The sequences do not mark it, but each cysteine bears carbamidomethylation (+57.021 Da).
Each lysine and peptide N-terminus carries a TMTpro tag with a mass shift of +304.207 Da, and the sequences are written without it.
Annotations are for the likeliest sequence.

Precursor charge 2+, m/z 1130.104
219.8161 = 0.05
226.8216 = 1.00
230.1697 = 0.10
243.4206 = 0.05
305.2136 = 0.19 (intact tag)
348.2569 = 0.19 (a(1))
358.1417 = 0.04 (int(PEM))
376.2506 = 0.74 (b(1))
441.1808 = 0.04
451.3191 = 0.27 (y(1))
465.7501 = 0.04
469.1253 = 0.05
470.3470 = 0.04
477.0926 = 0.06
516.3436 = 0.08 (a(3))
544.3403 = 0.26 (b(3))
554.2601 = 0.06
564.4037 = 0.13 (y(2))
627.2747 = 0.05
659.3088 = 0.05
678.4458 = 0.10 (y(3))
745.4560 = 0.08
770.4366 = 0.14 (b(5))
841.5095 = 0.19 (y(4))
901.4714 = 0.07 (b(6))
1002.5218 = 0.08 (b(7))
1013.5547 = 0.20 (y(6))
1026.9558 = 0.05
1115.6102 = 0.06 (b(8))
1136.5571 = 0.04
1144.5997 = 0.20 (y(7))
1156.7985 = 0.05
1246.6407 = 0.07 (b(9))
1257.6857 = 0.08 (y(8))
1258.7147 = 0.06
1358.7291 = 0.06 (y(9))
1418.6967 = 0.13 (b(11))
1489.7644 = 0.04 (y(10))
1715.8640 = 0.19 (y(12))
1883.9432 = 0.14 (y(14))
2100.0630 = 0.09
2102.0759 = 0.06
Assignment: APAPEMTIMGDYNLK - 0.99
PTMs: only the fixed ones
Formula: C88[13C]14H165N19[15N]4O29S2
Calculated mass: 2258.1936 Da
Share of listed intensity explained: 64%
Cleavages seen: 11 of 14
Source protein: Outer membrane beta-barrel domain-containing protein (Bd0828, Q6MPM0)
Location: 123-137

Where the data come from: Source organism: Bdellovibrio bacteriovorus HD100. Recorded for this sample: strain: HD100 and K-12 MG1655; material: cell pellet; genotype: wild type; medium: Ca/HEPES buffer. Proteins were cut into peptides with trypsin. Recorded on Orbitrap Fusion Lumos.